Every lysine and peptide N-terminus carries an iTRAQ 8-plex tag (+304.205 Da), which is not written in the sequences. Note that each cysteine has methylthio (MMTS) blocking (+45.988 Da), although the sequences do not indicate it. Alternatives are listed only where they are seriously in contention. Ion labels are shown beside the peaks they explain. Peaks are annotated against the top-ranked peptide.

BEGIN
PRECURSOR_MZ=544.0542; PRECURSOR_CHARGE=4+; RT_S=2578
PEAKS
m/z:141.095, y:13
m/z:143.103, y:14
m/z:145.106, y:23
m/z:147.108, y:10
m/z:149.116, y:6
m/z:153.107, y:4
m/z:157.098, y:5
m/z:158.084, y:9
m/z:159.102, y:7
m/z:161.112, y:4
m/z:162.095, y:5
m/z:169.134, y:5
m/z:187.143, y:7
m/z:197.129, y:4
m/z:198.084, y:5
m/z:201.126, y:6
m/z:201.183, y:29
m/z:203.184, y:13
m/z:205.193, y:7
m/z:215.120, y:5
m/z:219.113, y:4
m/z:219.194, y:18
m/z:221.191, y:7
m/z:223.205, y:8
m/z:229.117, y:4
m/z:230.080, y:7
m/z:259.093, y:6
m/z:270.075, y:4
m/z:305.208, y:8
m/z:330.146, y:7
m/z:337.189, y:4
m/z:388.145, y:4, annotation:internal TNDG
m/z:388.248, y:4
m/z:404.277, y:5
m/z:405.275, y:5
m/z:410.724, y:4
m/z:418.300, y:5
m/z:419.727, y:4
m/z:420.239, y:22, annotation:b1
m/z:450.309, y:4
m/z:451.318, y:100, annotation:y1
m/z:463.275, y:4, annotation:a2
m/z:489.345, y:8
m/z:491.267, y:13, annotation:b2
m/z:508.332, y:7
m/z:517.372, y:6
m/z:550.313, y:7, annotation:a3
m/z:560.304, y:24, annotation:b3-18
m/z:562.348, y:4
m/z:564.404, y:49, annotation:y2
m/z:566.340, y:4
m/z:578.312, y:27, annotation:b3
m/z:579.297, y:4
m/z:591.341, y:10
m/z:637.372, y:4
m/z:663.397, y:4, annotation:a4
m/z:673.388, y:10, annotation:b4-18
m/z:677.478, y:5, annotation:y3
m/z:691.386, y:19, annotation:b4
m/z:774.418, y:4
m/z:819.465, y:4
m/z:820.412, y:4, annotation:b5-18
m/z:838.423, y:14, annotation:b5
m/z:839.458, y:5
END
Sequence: DASLM[Oxidation]VTNDGATILK (99%)
Modifications: oxidation on M5
Monoisotopic mass: 2172.1921 Da
Error: -2.0 ppm
Matched intensity: 47%
Bond coverage: 8 of 14
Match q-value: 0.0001
Source protein: T-complex protein 1 subunit beta (CCT2, P78371)
Protein positions: 58-72
Neutral mass: 2172.188 Da
Order taken from the database: V6-T12

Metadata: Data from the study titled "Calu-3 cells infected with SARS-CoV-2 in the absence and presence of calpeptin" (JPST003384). The sample was taken from Homo sapiens. Proteolysis was carried out with trypsin. The instrument used was TripleTOF 5600.